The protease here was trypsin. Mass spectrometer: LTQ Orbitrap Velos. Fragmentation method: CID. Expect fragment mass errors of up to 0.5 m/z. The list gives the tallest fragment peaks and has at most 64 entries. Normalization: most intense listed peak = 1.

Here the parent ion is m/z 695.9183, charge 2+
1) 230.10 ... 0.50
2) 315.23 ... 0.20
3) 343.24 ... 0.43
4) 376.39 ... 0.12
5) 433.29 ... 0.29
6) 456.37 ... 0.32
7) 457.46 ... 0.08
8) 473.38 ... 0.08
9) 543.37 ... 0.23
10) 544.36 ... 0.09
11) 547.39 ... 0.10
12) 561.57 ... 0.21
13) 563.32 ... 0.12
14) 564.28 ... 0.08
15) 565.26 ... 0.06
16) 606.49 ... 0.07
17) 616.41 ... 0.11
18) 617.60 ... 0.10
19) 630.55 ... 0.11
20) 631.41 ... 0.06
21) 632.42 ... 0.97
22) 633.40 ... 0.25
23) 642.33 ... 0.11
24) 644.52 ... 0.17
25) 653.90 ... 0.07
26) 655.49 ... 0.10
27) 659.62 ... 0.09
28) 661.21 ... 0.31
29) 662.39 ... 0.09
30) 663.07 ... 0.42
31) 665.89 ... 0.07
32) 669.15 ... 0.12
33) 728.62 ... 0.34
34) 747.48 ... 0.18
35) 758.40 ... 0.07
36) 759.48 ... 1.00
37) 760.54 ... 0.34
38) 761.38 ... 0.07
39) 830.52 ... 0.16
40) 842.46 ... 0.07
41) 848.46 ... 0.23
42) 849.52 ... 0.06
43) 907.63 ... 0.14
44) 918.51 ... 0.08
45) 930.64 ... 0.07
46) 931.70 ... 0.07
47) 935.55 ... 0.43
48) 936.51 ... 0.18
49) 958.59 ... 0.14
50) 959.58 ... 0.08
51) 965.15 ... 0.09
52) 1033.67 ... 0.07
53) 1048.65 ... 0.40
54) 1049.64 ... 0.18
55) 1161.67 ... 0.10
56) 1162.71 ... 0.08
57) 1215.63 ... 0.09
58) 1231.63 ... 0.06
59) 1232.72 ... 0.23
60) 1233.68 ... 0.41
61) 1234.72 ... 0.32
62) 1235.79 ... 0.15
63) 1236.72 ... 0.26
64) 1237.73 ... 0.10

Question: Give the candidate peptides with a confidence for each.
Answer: [TMT6plex]-LLSTDAQGK[TMT6plex] [near certain, 99%]

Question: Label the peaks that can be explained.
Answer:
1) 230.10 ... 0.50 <n/a>
2) 315.23 ... 0.20 <a1>
3) 343.24 ... 0.43 <b1>
4) 376.39 ... 0.12 <y1>
5) 433.29 ... 0.29 <y2>
6) 456.37 ... 0.32 <b2>
7) 457.46 ... 0.08 <b2 M+1>
8) 473.38 ... 0.08 <n/a>
9) 543.37 ... 0.23 <b3>
10) 544.36 ... 0.09 <n/a>
11) 547.39 ... 0.10 <n/a>
12) 561.57 ... 0.21 <n/a>
13) 563.32 ... 0.12 <n/a>
14) 564.28 ... 0.08 <n/a>
15) 565.26 ... 0.06 <n/a>
16) 606.49 ... 0.07 <n/a>
17) 616.41 ... 0.11 <a4>
18) 617.60 ... 0.10 <n/a>
19) 630.55 ... 0.11 <n/a>
20) 631.41 ... 0.06 <n/a>
21) 632.42 ... 0.97 <y4>
22) 633.40 ... 0.25 <y4 M+1>
23) 642.33 ... 0.11 <n/a>
24) 644.52 ... 0.17 <b4>
25) 653.90 ... 0.07 <n/a>
26) 655.49 ... 0.10 <n/a>
27) 659.62 ... 0.09 <n/a>
28) 661.21 ... 0.31 <n/a>
29) 662.39 ... 0.09 <n/a>
30) 663.07 ... 0.42 <n/a>
31) 665.89 ... 0.07 <n/a>
32) 669.15 ... 0.12 <n/a>
33) 728.62 ... 0.34 <n/a>
34) 747.48 ... 0.18 <y5>
35) 758.40 ... 0.07 <n/a>
36) 759.48 ... 1.00 <b5>
37) 760.54 ... 0.34 <b5 M+1>
38) 761.38 ... 0.07 <n/a>
39) 830.52 ... 0.16 <b6>
40) 842.46 ... 0.07 <n/a>
41) 848.46 ... 0.23 <y6>
42) 849.52 ... 0.06 <y6 M+1>
43) 907.63 ... 0.14 <n/a>
44) 918.51 ... 0.08 <y7-NH3>
45) 930.64 ... 0.07 <a7>
46) 931.70 ... 0.07 <n/a>
47) 935.55 ... 0.43 <y7>
48) 936.51 ... 0.18 <y7 M+1>
49) 958.59 ... 0.14 <b7>
50) 959.58 ... 0.08 <b7 M+1>
51) 965.15 ... 0.09 <n/a>
52) 1033.67 ... 0.07 <n/a>
53) 1048.65 ... 0.40 <y8>
54) 1049.64 ... 0.18 <y8 M+1>
55) 1161.67 ... 0.10 <n/a>
56) 1162.71 ... 0.08 <n/a>
57) 1215.63 ... 0.09 <n/a>
58) 1231.63 ... 0.06 <n/a>
59) 1232.72 ... 0.23 <n/a>
60) 1233.68 ... 0.41 <n/a>
61) 1234.72 ... 0.32 <n/a>
62) 1235.79 ... 0.15 <n/a>
63) 1236.72 ... 0.26 <n/a>
64) 1237.73 ... 0.10 <n/a>

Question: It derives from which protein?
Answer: O-methyltransferase C-terminal domain-containing protein (PECAL_1P33860, A0A8J2SC14), residues 131 to 139.

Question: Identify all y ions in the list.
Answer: y1, y2, y4, y5, y6, y7 and y8.

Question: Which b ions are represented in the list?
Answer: b1, b2, b3, b4, b5, b6 and b7.